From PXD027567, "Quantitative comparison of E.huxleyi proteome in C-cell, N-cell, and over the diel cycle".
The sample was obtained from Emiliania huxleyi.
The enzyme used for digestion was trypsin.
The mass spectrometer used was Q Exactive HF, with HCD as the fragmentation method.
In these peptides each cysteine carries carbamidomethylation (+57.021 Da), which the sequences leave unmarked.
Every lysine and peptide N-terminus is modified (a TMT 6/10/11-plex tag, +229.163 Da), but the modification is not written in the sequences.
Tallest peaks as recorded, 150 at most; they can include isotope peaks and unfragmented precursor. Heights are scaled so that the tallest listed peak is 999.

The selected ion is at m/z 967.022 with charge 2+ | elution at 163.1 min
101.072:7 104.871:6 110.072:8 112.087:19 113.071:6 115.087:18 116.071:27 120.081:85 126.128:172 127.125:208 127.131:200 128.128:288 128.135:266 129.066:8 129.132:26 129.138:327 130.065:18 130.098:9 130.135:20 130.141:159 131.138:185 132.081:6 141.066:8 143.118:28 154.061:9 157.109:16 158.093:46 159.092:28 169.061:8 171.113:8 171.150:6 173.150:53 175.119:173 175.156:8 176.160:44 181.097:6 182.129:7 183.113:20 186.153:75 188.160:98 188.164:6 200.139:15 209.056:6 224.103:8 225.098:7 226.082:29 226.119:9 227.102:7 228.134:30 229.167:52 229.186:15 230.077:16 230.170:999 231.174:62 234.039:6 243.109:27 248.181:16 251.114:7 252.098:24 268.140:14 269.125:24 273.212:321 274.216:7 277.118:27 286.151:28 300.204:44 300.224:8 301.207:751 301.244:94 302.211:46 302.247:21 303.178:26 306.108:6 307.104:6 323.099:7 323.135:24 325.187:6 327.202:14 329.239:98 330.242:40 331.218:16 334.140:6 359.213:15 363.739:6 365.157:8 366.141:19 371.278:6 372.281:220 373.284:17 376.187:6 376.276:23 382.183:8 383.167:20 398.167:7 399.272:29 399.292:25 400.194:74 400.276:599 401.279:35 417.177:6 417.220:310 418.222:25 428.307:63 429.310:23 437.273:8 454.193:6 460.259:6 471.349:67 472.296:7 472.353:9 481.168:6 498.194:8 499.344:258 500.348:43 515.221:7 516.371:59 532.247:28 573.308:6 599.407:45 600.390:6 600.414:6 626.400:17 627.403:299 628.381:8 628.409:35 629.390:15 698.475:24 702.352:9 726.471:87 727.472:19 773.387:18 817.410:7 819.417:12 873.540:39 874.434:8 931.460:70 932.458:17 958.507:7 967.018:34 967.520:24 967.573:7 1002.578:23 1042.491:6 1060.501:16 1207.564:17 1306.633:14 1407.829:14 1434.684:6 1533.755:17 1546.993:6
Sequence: AVVQVFEGTAGIDNQR
Reliability: 0.99
Lower-ranked matches: none in contention
Formula: C81[13C]4H138N23[15N]O27 | Calculated monoisotopic mass: 1932.0268 Da | Explained intensity: 82% | Cleavages seen: 14 of 15 | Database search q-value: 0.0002 | From protein: Vacuolar proton pump subunit B (ATPVB, R1ESF0) | Organism: Emiliania huxleyi | Residues whose order the peaks leave open: G11-I12
Ion assignments: [(101.072, "imm(Q)"), (112.087, "imm(R-NH3)"), (120.081, "imm(F)"), (126.128, "reporter ion"), (127.125, "reporter ion"), (127.131, "reporter ion"), (128.128, "reporter ion"), (128.135, "reporter ion"), (129.066, "int(AG)"), (129.132, "reporter ion"), (129.138, "reporter ion"), (130.135, "reporter ion"), (130.141, "reporter ion"), (131.138, "reporter ion"), (143.118, "int(GI-CO)"), (157.109, "y1-H2O"), (158.093, "y1-NH3"), (171.113, "int(GI)"), (175.119, "y1"), (200.139, "int(VQ-CO)"), (228.134, "int(VQ)"), (230.077, "int(DN)"), (230.170, "cleaved tag"), (231.174, "cleaved tag isotope"), (243.109, "int(NQ)"), (273.212, "a1"), (274.216, "a1 isotope"), (277.118, "int(FE)"), (286.151, "y2-NH3"), (301.207, "b1"), (302.211, "b1 isotope"), (303.178, "y2"), (327.202, "int(VVQ)"), (334.140, "int(FEG)"), (372.281, "a2"), (373.284, "a2 isotope"), (376.187, "int(VFE)"), (400.194, "y3-NH3"), (400.276, "b2"), (401.279, "b2 isotope"), (417.220, "y3"), (418.222, "y3 isotope"), (471.349, "a3"), (472.353, "a3 isotope"), (499.344, "b3"), (500.348, "b3 isotope"), (515.221, "y4-NH3"), (532.247, "y4"), (599.407, "a4"), (600.414, "a4 isotope"), (627.403, "b4"), (628.409, "b4 isotope"), (698.475, "a5"), (702.352, "y6"), (726.471, "b5"), (727.472, "b5 isotope"), (773.387, "y7"), (873.540, "b6"), (874.434, "y8"), (931.460, "y9"), (932.458, "y9 isotope"), (958.507, "prec-NH3^2"), (967.018, "prec^2"), (967.520, "prec^2 isotope"), (1002.578, "b7"), (1042.491, "y10-H2O"), (1060.501, "y10"), (1207.564, "y11"), (1306.633, "y12"), (1434.684, "y13"), (1533.755, "y14")]